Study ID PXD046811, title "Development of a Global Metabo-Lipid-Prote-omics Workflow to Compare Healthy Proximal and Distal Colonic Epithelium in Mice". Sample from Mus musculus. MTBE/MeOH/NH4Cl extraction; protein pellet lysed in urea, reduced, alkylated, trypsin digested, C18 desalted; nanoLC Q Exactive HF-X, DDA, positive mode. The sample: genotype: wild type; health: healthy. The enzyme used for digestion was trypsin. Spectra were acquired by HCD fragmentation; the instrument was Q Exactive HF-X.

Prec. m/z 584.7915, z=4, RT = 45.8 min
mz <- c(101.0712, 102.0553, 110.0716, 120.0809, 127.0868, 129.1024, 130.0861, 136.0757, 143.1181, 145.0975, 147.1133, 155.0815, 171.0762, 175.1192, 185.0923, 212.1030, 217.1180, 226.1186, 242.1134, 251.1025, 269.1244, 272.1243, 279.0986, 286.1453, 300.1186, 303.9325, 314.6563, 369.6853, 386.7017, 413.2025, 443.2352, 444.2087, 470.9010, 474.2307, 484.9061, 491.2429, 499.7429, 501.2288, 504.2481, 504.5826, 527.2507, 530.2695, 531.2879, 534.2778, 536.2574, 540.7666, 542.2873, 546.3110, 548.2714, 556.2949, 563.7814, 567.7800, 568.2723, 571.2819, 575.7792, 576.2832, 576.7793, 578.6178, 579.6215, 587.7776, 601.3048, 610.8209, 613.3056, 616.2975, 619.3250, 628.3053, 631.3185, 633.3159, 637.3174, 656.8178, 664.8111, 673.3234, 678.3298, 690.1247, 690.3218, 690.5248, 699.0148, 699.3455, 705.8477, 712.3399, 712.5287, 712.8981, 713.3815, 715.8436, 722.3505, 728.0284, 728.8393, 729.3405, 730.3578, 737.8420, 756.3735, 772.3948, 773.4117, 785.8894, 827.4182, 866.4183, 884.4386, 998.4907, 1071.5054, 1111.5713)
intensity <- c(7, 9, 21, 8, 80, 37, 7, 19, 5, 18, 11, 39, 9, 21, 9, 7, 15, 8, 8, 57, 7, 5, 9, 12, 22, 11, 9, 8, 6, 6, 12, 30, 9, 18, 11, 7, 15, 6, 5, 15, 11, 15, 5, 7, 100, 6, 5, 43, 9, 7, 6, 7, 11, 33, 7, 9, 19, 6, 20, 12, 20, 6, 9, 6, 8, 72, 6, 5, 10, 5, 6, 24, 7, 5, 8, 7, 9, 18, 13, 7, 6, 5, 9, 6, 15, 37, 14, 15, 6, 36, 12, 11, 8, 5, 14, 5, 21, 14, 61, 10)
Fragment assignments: nothing assigned
What it could be: unassigned